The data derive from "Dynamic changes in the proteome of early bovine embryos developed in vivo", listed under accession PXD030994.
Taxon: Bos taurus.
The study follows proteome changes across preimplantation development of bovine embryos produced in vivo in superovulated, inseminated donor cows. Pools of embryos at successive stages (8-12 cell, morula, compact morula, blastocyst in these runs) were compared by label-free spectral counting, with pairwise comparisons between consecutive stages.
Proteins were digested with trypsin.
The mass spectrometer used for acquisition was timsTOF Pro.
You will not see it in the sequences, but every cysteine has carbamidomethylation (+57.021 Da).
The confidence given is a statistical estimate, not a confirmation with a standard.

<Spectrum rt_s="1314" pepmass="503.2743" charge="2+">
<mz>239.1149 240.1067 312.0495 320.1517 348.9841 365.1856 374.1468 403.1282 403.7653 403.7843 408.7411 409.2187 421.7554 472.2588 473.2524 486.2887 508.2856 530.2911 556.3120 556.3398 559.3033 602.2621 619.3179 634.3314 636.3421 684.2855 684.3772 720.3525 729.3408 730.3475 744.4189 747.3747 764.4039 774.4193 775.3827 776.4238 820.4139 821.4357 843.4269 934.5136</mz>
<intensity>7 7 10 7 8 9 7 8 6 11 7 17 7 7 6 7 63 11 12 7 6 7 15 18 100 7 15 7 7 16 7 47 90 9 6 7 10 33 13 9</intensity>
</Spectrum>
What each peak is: 409.22 = y3 +YAR, 508.29 = y4 +V, 636.34 = y5 +Q, 764.40 = y6 +Q, 934.51 = y8 +GI, 619.32 = y5-NH3, 747.37 = y6-NH3
Best hit: AGIQQVYAR 0.99
Precursor error: -6.2 ppm | Bond coverage: 5 of 8 | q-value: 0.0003 | Measured neutral mass: 1004.534 Da